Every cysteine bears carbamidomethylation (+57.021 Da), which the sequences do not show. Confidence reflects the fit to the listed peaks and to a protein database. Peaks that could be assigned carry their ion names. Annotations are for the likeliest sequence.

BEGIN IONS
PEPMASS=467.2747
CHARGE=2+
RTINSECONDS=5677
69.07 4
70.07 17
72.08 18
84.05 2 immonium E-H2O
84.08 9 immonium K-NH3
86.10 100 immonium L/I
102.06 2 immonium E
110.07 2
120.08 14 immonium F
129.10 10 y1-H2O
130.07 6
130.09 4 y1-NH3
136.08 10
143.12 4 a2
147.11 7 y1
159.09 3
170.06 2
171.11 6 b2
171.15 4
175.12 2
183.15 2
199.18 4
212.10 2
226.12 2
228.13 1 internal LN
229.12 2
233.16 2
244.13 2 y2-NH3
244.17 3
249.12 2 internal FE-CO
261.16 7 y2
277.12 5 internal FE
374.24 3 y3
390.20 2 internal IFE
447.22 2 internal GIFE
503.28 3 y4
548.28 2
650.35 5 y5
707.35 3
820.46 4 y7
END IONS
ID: IGIFELNK
ID confidence: 0.99
Competing matches: none found
Elemental formula: C44H72N10O12 | Calculated monoisotopic mass: 932.5331 Da | Precursor mass error: +1.9 ppm | Intensity explained: 68% | Bonds covered: 7 of 7 | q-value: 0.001 | Protein match: Aldose 1-epimerase (LOC100798975, I1L5Z2) | Location: 32-39

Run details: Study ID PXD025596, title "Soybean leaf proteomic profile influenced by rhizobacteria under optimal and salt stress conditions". organism=Glycine max. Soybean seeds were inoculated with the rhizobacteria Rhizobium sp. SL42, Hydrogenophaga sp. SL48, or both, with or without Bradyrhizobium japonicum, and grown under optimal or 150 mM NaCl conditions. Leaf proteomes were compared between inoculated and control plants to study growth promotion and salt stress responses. Digestion protease: trypsin. The spectra were recorded on Q Exactive HF.